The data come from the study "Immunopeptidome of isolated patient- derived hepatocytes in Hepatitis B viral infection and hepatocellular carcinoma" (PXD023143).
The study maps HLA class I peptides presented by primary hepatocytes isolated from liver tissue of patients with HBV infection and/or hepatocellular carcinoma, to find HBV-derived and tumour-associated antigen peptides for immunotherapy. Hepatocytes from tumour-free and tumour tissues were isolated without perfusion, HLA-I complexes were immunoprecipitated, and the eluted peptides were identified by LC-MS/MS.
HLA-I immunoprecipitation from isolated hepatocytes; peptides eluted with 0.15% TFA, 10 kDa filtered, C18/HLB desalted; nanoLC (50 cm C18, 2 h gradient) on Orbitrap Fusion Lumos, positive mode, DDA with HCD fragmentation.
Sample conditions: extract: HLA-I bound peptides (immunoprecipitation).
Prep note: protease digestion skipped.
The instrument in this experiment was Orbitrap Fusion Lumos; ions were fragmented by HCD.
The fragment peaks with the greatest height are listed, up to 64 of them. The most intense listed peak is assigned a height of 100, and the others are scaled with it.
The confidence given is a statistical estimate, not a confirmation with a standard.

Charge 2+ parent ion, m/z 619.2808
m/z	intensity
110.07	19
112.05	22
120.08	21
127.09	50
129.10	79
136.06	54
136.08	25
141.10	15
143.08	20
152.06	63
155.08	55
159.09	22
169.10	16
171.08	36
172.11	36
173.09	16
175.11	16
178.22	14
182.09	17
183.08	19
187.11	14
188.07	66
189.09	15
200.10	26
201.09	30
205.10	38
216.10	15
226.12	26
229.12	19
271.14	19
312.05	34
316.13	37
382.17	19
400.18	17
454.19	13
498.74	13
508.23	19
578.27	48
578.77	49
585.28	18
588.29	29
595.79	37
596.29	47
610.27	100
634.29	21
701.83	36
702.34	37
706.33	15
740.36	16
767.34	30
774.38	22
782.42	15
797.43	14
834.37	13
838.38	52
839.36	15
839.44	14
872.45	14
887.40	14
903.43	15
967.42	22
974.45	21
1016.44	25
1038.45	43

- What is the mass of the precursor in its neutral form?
  1236.547 Da, obtained as 2 × (m/z − 1.00728).

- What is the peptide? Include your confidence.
  QAAEAM(+15.99)KGTEW, 99%

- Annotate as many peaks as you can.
  imm W at 159.09, a2 at 172.11, b2-H2O at 182.09, b2-NH3 at 183.08, b2 at 200.10, y1 at 205.10, b3 at 271.14, y2-H2O at 316.13, b4-H2O at 382.17, b4 at 400.18, b5-NH3 at 454.19, b10-H2O++ at 508.23, precursor-H2O++ at 610.27, y6 at 767.34, y7-CH4SO at 774.38, y7 at 838.38, b9-NH3 at 887.40, y8-CH4SO at 903.43, y8 at 967.42, y9-CH4SO at 974.45, b10-NH3 at 1016.44, y9 at 1038.45